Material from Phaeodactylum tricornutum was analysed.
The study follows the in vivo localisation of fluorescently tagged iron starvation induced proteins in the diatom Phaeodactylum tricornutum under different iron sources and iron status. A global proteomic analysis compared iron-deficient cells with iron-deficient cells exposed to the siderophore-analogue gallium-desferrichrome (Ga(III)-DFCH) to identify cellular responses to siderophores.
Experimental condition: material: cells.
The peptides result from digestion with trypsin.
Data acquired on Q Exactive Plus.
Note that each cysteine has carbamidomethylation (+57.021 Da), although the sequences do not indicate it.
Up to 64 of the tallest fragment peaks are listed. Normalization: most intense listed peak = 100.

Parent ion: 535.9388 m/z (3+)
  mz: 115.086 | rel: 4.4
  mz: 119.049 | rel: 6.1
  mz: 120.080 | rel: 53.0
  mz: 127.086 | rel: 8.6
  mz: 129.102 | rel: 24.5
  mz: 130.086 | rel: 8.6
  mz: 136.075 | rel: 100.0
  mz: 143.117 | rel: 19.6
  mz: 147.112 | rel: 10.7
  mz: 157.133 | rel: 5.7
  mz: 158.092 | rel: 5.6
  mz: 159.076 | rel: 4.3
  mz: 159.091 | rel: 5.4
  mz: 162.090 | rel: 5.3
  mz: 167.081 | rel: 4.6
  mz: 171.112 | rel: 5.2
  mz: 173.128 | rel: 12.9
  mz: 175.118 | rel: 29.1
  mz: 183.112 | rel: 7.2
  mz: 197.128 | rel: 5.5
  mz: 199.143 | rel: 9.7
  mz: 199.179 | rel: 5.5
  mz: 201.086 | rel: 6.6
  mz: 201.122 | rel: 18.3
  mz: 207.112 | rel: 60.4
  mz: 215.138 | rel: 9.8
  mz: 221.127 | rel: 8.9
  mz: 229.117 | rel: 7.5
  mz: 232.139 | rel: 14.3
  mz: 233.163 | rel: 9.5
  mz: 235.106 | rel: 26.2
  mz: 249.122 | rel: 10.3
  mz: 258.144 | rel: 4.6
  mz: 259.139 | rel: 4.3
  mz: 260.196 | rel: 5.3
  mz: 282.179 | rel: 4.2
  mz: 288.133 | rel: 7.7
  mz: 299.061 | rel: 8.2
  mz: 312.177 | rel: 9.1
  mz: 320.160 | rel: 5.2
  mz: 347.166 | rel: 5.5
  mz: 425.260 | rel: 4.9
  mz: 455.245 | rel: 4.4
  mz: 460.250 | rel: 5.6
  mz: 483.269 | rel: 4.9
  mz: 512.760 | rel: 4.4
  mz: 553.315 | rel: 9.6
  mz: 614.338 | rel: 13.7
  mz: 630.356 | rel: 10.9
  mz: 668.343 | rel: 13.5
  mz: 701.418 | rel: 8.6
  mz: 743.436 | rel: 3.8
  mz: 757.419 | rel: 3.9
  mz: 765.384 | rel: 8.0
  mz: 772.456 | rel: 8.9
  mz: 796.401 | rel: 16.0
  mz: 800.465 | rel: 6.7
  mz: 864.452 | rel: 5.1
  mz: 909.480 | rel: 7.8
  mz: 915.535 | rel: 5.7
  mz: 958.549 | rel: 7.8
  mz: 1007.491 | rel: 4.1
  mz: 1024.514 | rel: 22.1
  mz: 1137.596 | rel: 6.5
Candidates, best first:
1. YASFIDLQDQLHR, 0.99
Mods: none; Elemental formula: C72H108N20O22; Calculated mass: 1604.7947 Da; Error: -0.1 ppm; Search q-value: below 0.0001; Protein: phenylalanine--tRNA ligase (PHATRDRAFT_27709, B7G0G3); Protein positions: 144-156; Measured neutral mass: 1604.795 Da
Marked peaks: 120.08 immonium F | 136.08 immonium Y | 158.09 y1-17 | 159.08 AS internal | 175.12 y1 | 201.12 ID-28 internal | 207.11 a2 | 229.12 ID internal | 235.11 b2 | 312.18 y2 | 425.26 y3 | 455.25 y7(2+) | 512.76 y8(2+) | 553.32 y4 | 668.34 y5 | 796.40 y6 | 909.48 y7 | 1007.49 y8-17 | 1024.51 y8 | 1137.60 y9